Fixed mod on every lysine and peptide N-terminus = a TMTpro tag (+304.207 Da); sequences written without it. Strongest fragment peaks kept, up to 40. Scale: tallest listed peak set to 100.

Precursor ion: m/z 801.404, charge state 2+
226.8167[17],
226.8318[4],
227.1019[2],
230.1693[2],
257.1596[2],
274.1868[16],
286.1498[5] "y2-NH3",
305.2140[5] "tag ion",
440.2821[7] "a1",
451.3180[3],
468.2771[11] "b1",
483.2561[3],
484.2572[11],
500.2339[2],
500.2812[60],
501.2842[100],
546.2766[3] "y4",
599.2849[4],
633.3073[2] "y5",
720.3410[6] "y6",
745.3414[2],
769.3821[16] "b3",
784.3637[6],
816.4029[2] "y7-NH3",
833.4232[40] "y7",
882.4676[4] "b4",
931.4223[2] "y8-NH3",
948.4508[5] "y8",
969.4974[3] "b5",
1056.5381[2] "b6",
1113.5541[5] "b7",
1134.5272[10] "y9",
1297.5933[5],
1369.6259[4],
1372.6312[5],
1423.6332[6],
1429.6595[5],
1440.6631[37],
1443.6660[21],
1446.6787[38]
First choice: YWDLSSGWQR - very strong
Formula: C68[13C]7H105N17[15N]2O20; Theoretical neutral mass: 1600.7959 Da; Backbone bonds with an ion: 7 of 9; Precursor neutral mass: 1600.793 Da; Residues whose order the peaks leave open: W8-R10

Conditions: The proteins underwent trypsin digestion. The peptides were measured on Orbitrap Fusion Lumos.